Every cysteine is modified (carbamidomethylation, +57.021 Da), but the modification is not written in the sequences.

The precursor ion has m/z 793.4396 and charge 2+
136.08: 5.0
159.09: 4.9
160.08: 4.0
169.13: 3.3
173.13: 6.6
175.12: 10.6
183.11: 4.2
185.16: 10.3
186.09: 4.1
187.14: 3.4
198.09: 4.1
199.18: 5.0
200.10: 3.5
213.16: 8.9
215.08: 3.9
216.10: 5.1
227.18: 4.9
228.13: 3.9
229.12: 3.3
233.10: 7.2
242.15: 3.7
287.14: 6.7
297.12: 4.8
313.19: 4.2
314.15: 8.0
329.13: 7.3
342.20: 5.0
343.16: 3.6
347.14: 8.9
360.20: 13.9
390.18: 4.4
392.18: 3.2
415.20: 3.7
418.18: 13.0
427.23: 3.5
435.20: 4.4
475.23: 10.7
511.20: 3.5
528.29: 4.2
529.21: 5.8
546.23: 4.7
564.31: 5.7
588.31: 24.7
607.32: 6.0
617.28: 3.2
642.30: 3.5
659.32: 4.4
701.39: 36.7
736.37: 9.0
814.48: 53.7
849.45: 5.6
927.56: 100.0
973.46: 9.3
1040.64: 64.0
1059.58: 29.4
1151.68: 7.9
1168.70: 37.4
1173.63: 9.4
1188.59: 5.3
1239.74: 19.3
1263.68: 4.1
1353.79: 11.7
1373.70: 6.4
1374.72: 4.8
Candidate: MTNAQIILLIDNAR [99%]
PTMs: none
Molecular formula: C68H120N20O21S
Error: -0.7 ppm
Share of listed intensity explained: 75%
Residues whose order the peaks leave open: M1-T2, N12-A13
Interpreted peaks: {"y1": 175.12, "int NA": 186.09, "int TN-H2O": 198.09, "int II-CO": 199.18, "int AQ": 200.10, "b2-H2O": 215.08, "int TN": 216.10, "int II": 227.18, "int ID": 229.12, "b2": 233.10, "int QI": 242.15, "int TNA": 287.14, "int AQI": 313.19, "int NAQ": 314.15, "b3-H2O": 329.13, "int LID": 342.20, "int IDN": 343.16, "b3": 347.14, "y3": 360.20, "a4": 390.18, "int TNAQ": 415.20, "b4": 418.18, "int NAQI": 427.23, "y4": 475.23, "b5-NH3": 529.21, "b5": 546.23, "y5": 588.31, "b6": 659.32, "y6": 701.39, "y7": 814.48, "y8": 927.56, "y9": 1040.64, "y10-NH3": 1151.68, "y10": 1168.70, "y11": 1239.74, "y12": 1353.79}

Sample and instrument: Organism: Mus musculus. Experimental condition: strain: EGFP-SSC cell line; material: spermatogonial stem cell lysate; time: 48 h differentiation co-culture; extract: biotin-streptavidin peptide pull-down, on-bead digest. The proteins underwent trypsin digestion. The mass spectrometer was Orbitrap Fusion Lumos. These are deconvoluted peaks, so an ion of higher charge, the precursor included, can appear at its 1+ m/z.